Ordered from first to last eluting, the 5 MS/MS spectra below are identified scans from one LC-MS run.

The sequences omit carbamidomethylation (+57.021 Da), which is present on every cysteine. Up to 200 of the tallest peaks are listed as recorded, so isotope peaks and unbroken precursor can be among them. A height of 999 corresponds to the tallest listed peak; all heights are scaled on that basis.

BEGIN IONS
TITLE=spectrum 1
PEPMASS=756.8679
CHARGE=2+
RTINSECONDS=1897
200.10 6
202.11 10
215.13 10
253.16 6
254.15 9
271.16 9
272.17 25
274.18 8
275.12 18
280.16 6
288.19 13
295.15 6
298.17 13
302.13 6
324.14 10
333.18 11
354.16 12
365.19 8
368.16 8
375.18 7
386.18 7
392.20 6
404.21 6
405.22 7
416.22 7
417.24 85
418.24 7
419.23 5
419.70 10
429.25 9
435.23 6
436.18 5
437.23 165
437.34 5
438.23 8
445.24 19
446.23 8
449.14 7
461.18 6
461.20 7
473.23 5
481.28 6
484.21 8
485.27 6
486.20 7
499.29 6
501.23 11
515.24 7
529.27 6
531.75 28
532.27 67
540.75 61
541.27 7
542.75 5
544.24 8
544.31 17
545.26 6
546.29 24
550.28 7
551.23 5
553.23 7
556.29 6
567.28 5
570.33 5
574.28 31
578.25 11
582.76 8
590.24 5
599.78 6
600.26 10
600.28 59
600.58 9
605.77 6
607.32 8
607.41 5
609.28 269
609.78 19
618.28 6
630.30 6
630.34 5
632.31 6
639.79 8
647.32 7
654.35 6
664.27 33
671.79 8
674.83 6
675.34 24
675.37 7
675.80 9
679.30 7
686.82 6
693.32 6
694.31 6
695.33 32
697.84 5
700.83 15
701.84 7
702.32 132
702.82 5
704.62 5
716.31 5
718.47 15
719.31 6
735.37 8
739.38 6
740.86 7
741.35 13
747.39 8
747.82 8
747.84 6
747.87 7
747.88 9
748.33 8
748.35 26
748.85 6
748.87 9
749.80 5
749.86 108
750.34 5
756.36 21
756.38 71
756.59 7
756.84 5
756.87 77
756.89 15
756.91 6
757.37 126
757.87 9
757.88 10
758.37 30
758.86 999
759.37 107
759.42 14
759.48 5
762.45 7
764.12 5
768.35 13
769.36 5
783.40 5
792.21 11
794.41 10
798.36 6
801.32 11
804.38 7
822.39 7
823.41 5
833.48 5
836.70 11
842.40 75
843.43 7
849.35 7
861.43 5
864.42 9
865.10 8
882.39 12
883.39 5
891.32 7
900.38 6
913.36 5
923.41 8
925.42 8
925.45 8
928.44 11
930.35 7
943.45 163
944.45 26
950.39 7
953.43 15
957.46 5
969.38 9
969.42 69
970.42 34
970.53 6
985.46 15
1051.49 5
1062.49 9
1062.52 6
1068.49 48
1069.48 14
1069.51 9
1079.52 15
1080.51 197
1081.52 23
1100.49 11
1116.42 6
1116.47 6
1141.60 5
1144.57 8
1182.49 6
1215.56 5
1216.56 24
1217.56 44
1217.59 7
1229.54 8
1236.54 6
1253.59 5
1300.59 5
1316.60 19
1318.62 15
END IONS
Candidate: PVTFVSNSNYAADK
Match confidence: 90%
PTMs: none
Backbone bonds with an ion: 9 of 13
Protein match: Beta-glucuronidase (GUSB, P08236)
Position in protein: 478-491
Observed mass: 1511.721 Da
Explained peaks: 280.16 is b3-18 | 298.17 is b3 | 333.18 is y3 | 404.21 is y4 | 445.24 is b4 | 544.31 is b5 | 567.28 is y5 | 747.87 is parent-18^2 | 748.35 is parent-17^2 | 748.85 is parent-17^2 isotope | 750.34 is y7-18 | 756.87 is parent^2 | 757.37 is parent^2 isotope | 757.88 is parent^2 2nd isotope | 768.35 is y7 | 882.39 is y8 | 883.39 is y8 isotope | 928.44 is b9-18 | 969.42 is y9 | 970.42 is y9 isotope | 1068.49 is y10 | 1069.51 is y10 isotope | 1215.56 is y11 | 1316.60 is y12

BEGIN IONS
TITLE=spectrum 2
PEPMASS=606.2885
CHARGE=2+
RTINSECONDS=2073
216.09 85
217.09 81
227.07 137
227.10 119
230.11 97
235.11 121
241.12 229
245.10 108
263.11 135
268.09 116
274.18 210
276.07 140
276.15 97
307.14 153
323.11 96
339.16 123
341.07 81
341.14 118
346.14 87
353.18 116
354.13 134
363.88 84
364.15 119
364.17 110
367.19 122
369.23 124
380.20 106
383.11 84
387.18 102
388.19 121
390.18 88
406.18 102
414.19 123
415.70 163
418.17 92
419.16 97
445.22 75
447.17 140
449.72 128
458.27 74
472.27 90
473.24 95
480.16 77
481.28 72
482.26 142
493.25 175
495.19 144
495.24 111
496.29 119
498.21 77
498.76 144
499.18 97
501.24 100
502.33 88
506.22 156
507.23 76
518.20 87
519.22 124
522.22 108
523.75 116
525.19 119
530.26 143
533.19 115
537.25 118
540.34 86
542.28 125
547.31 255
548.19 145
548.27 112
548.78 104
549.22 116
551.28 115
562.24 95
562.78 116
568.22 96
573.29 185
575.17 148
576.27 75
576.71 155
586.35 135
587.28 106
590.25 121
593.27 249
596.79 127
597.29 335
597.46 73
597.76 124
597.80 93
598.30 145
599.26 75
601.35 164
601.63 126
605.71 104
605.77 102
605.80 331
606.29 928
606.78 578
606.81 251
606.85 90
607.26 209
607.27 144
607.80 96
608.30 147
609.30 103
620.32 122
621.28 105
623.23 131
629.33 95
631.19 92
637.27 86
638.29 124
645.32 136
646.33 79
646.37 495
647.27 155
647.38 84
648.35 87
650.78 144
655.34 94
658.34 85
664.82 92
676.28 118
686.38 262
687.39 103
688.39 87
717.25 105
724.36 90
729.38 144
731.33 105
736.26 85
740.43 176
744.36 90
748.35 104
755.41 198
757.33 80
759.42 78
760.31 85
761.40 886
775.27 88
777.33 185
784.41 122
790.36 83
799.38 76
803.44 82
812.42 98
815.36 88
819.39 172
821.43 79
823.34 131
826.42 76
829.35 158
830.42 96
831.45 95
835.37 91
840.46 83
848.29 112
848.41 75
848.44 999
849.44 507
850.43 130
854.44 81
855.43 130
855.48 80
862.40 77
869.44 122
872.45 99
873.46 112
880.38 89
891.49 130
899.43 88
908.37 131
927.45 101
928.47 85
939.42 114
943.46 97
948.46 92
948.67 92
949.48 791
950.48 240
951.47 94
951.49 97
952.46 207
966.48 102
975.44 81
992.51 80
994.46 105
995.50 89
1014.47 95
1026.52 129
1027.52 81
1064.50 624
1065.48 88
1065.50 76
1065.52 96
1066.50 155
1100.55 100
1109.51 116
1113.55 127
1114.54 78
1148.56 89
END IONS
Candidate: FN(deam)TSDVSAIEK
Match confidence: 99%
PTMs: deamidation on N2
Backbone bonds with an ion: 9 of 10
Protein match: Hexokinase-1 (HK1, P19367)
Position in protein: 334-344
Observed mass: 1210.562 Da
Explained peaks: 235.11 is a2 | 245.10 is b2-18 | 276.15 is y2 | 346.14 is b3-18 | 364.15 is b3 | 523.75 is y10-18^2 | 547.31 is y5 | 548.19 is b5-18 | 597.29 is parent-18^2 | 606.29 is parent^2 | 646.37 is y6 | 647.27 is b6-18 | 761.40 is y7 | 823.34 is b8 | 830.42 is y8-18 | 848.44 is y8 | 849.44 is y8 isotope | 949.48 is y9 | 950.48 is y9 isotope | 951.47 is y9 2nd isotope | 951.49 is y9 2nd isotope | 1064.50 is y10 | 1065.48 is b10 | 1065.50 is y10 isotope

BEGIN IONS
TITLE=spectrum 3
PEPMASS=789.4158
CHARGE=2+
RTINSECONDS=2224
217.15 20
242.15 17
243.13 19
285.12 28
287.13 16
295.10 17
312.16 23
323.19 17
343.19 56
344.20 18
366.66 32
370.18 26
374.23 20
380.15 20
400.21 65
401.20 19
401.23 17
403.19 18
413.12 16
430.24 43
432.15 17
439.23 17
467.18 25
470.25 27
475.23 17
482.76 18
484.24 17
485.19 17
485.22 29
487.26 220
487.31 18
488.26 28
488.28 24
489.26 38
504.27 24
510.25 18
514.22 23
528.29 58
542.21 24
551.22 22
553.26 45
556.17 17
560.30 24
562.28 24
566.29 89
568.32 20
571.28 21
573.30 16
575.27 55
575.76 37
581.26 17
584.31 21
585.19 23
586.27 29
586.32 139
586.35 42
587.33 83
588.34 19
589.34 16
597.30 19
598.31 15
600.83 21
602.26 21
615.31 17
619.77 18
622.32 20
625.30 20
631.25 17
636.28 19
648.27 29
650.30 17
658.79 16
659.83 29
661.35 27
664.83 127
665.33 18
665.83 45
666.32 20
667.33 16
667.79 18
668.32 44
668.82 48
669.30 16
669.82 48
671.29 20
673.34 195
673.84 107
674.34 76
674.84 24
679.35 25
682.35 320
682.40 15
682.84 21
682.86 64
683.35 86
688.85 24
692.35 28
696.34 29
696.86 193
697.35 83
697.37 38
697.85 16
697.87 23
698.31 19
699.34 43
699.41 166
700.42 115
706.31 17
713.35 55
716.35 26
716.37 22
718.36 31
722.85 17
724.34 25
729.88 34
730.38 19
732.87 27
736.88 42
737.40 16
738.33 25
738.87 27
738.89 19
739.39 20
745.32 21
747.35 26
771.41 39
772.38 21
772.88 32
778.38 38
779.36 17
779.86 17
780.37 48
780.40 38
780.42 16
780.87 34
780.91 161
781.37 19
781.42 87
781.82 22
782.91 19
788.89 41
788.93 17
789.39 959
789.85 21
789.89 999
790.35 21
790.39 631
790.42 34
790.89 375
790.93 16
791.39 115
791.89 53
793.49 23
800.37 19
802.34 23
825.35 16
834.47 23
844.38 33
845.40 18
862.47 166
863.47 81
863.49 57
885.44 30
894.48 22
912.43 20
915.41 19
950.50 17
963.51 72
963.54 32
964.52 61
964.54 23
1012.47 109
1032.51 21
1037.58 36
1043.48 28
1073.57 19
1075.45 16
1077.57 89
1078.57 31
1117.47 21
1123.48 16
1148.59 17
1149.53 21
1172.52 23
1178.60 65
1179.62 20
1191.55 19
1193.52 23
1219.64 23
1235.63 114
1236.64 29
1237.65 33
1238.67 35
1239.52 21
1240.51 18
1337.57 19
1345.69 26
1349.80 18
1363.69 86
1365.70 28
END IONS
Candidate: TLQGTNTYLVGTGPR
Match confidence: 99%
PTMs: none
Backbone bonds with an ion: 11 of 14
Protein match: Endoribonuclease LACTB2 (LACTB2, Q53H82)
Position in protein: 27-41
Observed mass: 1576.817 Da
Specificity: one end was not made by the enzyme
Explained peaks: 242.15 is internal LQ | 287.13 is internal QGT | 343.19 is b3 | 400.21 is b4 | 430.24 is y4 | 484.24 is b5-17 | 487.26 is y5 | 568.32 is y6-18 | 586.32 is y6 | 587.33 is y6 isotope | 597.30 is b6-18 | 615.31 is b6 | 673.34 is y13-18^2 | 673.84 is y13-18^2 isotope | 674.34 is y13-18^2 2nd isotope | 674.84 is y13-18^2 3rd isotope | 682.35 is y13^2 | 682.86 is y13^2 isotope | 699.34 is b7-17 | 699.41 is y7 | 700.42 is y7 isotope | 716.35 is b7 | 729.88 is y14-18^2 | 738.89 is y14^2 | 739.39 is y14^2 isotope | 780.42 is parent-18^2 | 780.91 is parent-17^2 | 862.47 is y8 | 863.47 is y8 isotope | 963.54 is y9 | 964.54 is y9 isotope | 1073.57 is b10-18 | 1077.57 is y10 | 1078.57 is y10 isotope | 1148.59 is b11 | 1178.60 is y11 | 1235.63 is y12 | 1236.64 is y12 isotope | 1345.69 is y13-18 | 1363.69 is y13

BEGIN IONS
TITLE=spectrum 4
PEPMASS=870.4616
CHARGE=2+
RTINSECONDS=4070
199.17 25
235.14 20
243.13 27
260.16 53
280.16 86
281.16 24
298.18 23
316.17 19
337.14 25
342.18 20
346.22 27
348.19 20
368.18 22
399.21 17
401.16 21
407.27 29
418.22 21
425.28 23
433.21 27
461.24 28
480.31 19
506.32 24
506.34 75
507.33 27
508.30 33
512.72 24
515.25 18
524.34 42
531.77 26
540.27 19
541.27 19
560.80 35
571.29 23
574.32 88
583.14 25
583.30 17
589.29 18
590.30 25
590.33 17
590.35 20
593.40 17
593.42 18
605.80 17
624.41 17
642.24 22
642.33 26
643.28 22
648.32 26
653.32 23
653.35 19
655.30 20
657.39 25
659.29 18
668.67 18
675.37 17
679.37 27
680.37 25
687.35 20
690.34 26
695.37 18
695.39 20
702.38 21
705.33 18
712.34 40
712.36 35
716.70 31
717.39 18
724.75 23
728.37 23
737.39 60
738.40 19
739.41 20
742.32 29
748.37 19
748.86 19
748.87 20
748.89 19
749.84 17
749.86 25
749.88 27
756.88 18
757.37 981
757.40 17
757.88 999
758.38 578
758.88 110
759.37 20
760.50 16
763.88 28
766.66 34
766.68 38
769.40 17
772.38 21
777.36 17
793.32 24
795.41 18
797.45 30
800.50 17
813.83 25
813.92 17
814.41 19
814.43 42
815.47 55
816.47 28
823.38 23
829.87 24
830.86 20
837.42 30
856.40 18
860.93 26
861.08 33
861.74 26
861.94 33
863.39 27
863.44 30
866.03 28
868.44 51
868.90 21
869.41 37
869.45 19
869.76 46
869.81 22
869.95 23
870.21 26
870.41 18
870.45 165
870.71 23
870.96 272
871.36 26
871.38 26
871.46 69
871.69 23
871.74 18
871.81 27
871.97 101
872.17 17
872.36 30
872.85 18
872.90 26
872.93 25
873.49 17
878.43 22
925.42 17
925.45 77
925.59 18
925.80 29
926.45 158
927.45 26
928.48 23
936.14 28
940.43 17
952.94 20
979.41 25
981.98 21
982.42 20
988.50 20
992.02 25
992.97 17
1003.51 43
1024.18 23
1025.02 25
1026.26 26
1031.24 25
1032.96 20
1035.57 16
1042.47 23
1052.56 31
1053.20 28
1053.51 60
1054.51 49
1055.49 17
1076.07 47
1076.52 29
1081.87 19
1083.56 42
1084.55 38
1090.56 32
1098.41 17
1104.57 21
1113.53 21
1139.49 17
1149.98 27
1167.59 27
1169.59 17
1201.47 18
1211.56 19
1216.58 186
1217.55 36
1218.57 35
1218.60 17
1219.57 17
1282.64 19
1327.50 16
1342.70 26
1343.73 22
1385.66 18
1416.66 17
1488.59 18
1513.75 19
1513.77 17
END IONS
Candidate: ILPTVYQGMYNAITR
Match confidence: 99%
PTMs: none
Backbone bonds with an ion: 9 of 14
Protein match: Aldo-keto reductase family 7 member A3 (AKR7A3, O95154)
Position in protein: 163-177
Observed mass: 1738.909 Da
Specificity: one end was not made by the enzyme
Explained peaks: 425.28 is b4 | 461.24 is internal PTVY | 506.34 is b5-18 | 524.34 is b5 | 589.29 is internal PTVYQ | 737.39 is y6 | 738.40 is y6 isotope | 748.37 is y13-18^2 | 748.86 is y13-17^2 | 748.87 is y13-18^2 isotope | 757.37 is y13^2 | 757.88 is y13^2 isotope | 758.38 is y13^2 2nd isotope | 758.88 is y13^2 3rd isotope | 797.45 is b7-18 | 813.92 is y14^2 | 815.47 is b7 | 816.47 is b7 isotope | 861.94 is parent-17^2 | 868.44 is y7 | 869.45 is y7 isotope | 870.45 is parent^2 | 870.96 is parent^2 isotope | 871.46 is parent^2 2nd isotope | 925.45 is y8 | 1003.51 is b9 | 1053.51 is y9 | 1054.51 is y9 isotope | 1216.58 is y10 | 1416.66 is y12 | 1513.75 is y13

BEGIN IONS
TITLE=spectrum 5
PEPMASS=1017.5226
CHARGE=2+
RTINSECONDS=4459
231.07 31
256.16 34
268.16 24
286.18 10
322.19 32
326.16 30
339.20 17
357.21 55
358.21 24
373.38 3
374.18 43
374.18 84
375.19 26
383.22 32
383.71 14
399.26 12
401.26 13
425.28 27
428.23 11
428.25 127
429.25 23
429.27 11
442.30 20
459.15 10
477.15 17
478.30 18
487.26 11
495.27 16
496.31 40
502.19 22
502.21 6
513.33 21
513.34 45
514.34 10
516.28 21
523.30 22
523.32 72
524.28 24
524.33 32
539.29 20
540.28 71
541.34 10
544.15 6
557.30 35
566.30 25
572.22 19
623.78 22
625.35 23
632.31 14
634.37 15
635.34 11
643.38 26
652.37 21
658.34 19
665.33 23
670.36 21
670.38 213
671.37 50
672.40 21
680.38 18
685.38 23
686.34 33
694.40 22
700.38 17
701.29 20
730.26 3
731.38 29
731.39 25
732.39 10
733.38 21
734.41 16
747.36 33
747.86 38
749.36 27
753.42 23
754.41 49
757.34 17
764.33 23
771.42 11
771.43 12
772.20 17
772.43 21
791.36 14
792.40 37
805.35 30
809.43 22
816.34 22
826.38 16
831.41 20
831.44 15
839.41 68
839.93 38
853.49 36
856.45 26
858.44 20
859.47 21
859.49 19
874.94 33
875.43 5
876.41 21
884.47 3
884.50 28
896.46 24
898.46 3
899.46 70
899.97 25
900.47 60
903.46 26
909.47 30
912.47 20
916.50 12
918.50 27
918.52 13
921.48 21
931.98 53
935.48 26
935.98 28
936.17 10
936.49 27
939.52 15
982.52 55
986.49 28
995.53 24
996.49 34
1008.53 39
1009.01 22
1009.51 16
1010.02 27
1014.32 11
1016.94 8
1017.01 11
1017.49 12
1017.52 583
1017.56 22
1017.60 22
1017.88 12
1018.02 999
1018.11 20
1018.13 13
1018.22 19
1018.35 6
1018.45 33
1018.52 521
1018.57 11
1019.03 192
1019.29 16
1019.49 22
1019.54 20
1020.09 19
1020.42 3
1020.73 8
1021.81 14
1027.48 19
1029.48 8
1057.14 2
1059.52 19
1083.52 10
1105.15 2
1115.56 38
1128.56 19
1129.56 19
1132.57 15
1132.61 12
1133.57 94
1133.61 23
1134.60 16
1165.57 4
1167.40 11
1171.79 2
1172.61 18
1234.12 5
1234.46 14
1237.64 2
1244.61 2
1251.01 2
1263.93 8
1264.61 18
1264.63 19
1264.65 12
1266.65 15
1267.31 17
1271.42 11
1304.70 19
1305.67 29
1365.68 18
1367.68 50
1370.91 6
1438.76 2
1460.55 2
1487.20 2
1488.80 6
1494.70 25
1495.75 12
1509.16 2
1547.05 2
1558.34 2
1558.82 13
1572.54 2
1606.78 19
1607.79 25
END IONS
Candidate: ATLAALETMDTGKPFLHAF
Match confidence: 99%
PTMs: none
Backbone bonds with an ion: 12 of 18
Protein match: Retinaldehyde dehydrogenase 3 (ALDH1A3, P47895)
Position in protein: 112-130
Observed mass: 2033.031 Da
Specificity: one end was not made by the enzyme
Explained peaks: 256.16 is internal LAA | 268.16 is b3-18 | 286.18 is b3 | 339.20 is b4-18 | 357.21 is b4 | 358.21 is internal PFL | 374.18 is y3 | 375.19 is y3 isotope | 428.25 is b5 | 429.25 is b5 isotope | 495.27 is internal PFLH | 513.34 is a6 | 514.34 is a6 isotope | 523.32 is b6-18 | 524.33 is b6-18 isotope | 541.34 is b6 | 632.31 is y11^2 | 652.37 is b7-18 | 670.38 is b7 | 731.39 is y6 | 732.39 is y6 isotope | 747.36 is y13^2 | 747.86 is y13^2 isotope | 753.42 is b8-18 | 771.42 is b8 | 839.41 is y15^2 | 859.49 is y7 | 874.94 is y16^2 | 875.43 is y16^2 isotope | 884.47 is b9-18 | 899.46 is b17^2 | 899.97 is b17^2 isotope | 916.50 is y8 | 1008.53 is parent-18^2 | 1009.01 is parent-17^2 | 1009.51 is parent-17^2 isotope | 1010.02 is parent-17^2 2nd isotope | 1017.52 is parent^2 | 1115.56 is y10-17 | 1132.57 is y10 | 1606.78 is y14 | 1607.79 is y14 isotope

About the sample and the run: Sample species: Homo sapiens. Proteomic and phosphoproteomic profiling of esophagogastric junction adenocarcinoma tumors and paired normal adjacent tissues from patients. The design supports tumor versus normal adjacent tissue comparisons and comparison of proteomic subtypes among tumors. The digesting enzyme was trypsin. Tandem mass spectra were obtained on autoflex.